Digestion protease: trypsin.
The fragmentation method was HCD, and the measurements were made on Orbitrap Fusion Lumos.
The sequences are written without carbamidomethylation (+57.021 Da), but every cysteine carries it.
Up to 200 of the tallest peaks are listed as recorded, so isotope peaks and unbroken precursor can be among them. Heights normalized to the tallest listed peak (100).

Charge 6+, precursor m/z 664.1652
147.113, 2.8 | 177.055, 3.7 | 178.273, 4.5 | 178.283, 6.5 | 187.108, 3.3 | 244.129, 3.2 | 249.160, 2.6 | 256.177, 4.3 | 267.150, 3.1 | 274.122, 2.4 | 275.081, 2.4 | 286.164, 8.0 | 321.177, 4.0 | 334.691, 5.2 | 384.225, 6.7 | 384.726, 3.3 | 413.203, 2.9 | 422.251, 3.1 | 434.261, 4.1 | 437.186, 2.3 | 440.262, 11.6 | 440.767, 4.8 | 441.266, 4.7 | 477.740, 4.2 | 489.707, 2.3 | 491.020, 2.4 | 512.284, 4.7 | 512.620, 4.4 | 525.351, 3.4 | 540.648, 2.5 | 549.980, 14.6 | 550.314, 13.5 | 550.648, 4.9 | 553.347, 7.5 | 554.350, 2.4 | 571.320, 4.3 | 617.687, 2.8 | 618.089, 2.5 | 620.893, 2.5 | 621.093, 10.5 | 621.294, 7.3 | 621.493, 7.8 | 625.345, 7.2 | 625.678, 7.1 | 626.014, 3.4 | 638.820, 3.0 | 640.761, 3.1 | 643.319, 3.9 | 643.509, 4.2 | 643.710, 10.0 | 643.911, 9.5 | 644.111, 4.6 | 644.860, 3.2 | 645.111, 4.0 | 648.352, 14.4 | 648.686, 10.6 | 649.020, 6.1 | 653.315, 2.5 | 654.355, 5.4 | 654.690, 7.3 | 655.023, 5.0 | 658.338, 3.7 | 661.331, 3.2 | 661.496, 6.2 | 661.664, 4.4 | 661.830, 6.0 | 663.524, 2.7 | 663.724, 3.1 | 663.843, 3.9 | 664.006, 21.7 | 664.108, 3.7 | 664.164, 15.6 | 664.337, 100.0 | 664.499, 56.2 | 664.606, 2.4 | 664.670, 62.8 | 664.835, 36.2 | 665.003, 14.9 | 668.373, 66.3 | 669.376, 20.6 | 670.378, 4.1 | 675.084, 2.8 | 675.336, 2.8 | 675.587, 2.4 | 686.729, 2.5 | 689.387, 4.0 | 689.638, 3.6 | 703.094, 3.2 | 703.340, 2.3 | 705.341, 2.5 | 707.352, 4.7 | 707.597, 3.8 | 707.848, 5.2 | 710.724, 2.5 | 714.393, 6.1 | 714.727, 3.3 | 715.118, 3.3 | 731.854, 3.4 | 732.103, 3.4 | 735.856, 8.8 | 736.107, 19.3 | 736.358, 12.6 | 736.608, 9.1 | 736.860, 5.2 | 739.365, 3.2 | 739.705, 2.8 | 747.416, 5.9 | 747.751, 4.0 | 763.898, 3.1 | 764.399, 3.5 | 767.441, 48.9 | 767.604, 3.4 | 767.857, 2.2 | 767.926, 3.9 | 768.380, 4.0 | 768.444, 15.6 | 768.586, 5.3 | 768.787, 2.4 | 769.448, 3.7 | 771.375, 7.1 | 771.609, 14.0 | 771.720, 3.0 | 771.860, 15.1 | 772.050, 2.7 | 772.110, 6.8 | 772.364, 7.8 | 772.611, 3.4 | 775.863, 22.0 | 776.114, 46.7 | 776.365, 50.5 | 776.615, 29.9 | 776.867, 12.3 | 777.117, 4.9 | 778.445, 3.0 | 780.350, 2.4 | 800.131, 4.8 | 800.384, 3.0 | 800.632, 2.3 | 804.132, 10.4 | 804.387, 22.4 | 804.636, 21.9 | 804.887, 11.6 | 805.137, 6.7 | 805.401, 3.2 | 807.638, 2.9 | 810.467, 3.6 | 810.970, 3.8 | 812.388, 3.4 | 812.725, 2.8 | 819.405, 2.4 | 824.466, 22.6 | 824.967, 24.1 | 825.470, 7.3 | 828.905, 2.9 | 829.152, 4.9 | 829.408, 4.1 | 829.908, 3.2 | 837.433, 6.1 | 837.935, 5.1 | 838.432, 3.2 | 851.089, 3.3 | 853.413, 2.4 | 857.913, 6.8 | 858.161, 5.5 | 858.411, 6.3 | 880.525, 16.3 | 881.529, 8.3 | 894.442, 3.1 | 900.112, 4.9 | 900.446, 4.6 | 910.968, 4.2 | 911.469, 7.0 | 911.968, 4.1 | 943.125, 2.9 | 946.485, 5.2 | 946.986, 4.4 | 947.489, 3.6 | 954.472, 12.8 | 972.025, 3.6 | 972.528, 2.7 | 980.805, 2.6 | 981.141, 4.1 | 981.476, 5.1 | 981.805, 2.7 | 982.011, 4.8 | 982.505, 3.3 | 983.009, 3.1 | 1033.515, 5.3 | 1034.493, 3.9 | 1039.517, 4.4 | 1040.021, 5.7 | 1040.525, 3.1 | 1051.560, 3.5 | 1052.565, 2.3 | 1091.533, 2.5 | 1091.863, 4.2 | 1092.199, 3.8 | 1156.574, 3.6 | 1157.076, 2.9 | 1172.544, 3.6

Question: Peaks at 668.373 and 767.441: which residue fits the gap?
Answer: gap=99.068; residue=valine (V); residue mass=99.068

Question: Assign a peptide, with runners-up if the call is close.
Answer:
* RVPSIDVLCNEFHTPHDAAFFLSRPMYAHHISSK (99%)

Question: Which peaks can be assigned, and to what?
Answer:
668.373 → b6
767.441 → b7
669.376 → b6 M+1
880.525 → b8
664.164 → precursor⁶⁺
440.262 → b4
881.529 → b8 M+1
286.164 → y5²⁺
553.347 → b5
911.469 → y15²⁺ M+1
384.225 → b7²⁺
661.496 → precursor-NH3⁶⁺ M+1
837.433 → y14²⁺
661.830 → precursor-NH3⁶⁺ M+3
1040.021 → y18²⁺ M+1
707.848 → y12²⁺ M+1
334.691 → b6²⁺
946.485 → y16²⁺
981.476 → y25³⁺ M+2
837.935 → y14²⁺ M+1
982.011 → y17²⁺
441.266 → b4 M+1
707.352 → y12²⁺
661.664 → precursor-NH3⁶⁺ M+2
1039.517 → y18²⁺
946.986 → y16²⁺ M+1
256.177 → b2
571.320 → y5
910.968 → y15²⁺
1091.863 → b28³⁺ M+1
434.261 → y4
911.968 → y15²⁺ M+2
981.141 → y25³⁺ M+1
670.378 → b6 M+2
321.177 → y3
1092.199 → b28³⁺ M+2
1156.574 → y20²⁺
947.489 → y16²⁺ M+2
764.399 → y13²⁺ M+1
525.351 → a5
384.726 → b7²⁺ M+1
982.505 → y17²⁺ M+1
661.331 → precursor-NH3⁶⁺
838.432 → y14²⁺ M+2
422.251 → b4-H2O
1040.525 → y18²⁺ M+2
763.898 → y13²⁺
983.009 → y17²⁺ M+2
1157.076 → y20²⁺ M+1
413.203 → PSID internal
147.113 → y1
981.805 → y25³⁺ M+3
980.805 → y25³⁺
1091.533 → b28³⁺
554.350 → b5 M+1

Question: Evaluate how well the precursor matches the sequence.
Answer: Computed m/z 664.1641, giving +1.6 ppm error.